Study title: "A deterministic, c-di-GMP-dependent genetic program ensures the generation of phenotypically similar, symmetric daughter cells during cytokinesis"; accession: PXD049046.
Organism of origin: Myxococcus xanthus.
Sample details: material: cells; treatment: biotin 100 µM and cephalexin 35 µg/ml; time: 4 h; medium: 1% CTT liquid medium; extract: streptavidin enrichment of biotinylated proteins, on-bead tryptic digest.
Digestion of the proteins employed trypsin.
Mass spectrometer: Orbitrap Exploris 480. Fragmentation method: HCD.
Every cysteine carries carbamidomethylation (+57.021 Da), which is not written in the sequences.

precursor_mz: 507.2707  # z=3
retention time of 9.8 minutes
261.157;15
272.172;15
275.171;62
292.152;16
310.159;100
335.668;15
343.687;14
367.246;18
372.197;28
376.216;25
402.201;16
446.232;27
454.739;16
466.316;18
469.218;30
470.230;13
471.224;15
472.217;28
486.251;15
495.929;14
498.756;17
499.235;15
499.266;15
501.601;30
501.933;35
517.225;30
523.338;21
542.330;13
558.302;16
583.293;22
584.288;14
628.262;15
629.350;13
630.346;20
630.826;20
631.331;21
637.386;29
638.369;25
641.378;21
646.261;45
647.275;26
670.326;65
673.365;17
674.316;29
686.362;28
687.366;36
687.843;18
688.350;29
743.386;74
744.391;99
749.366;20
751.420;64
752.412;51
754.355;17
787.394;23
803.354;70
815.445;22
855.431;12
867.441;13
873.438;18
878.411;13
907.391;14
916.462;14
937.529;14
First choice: RPLVGNNVSHANNK
Estimated confidence: probable, 90%
PTMs: none; Molecular formula: C63H106N24O20; Precursor mass error: -7.4 ppm; Bonds covered: 10 of 13; From protein: Large ribosomal subunit protein bL28 (rpmB, A0A4Y6AIZ9); Measured neutral mass: 1518.790 Da
Ion assignments: y6 (670.326), b7 (751.420), b13++ (687.366), p-NH3+++ isotope (501.933), p-NH3+++ (501.601), b6 (637.386), y4 (446.232), b7++ (376.216), y5 (583.293), b5 (523.338), b3 (367.246), b4 (466.316), y13-H2O++ (673.365), y5++ (292.152), y2 (261.157), y6++ (335.668), y9++ (499.235), b9 (937.529)